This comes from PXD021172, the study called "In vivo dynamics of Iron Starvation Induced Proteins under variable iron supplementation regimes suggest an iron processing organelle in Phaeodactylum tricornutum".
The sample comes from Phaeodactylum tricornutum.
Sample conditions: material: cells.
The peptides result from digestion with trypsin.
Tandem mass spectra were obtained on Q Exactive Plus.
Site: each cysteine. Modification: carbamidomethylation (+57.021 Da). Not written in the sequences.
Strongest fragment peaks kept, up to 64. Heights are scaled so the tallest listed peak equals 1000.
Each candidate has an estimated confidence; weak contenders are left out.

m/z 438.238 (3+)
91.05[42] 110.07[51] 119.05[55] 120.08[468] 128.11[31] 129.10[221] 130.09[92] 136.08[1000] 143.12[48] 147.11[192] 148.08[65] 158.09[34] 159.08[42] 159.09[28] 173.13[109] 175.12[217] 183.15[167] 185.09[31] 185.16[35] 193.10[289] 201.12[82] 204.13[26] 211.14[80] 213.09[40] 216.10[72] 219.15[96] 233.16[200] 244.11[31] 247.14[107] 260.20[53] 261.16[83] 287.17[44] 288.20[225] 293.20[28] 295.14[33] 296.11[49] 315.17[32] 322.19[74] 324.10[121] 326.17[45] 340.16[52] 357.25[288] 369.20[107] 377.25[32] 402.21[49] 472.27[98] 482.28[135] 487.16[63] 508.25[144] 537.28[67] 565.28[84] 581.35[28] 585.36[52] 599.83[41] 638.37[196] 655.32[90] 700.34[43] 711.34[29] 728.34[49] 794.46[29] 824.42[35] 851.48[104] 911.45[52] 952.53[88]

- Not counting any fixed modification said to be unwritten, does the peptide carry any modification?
  None to report.

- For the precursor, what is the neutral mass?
  First m/z − 1.00728, then × 3: 1311.692 Da.

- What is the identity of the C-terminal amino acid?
  Residue: lysine (K).

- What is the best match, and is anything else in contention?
  KICYYIDPIK (confident)

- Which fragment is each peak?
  {"y1": 147.11, "y2": 260.20, "y3": 357.25, "y4": 472.27, "y5": 585.36, "b3": 402.21, "b4": 565.28, "b5": 728.34, "y1-H2O": 129.10, "y1-NH3": 130.09, "b3-NH3++": 193.10, "a4": 537.28, "a5": 700.34, "internal IDP": 326.17, "internal CYY": 487.16, "immonium Y": 136.08}

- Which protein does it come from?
  Mesencephalic astrocyte-derived neurotrophic factor homolog (PHATRDRAFT_32237, B7FQL4), residues 163 to 172.

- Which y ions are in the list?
  y1, y2, y3, y4 and y5.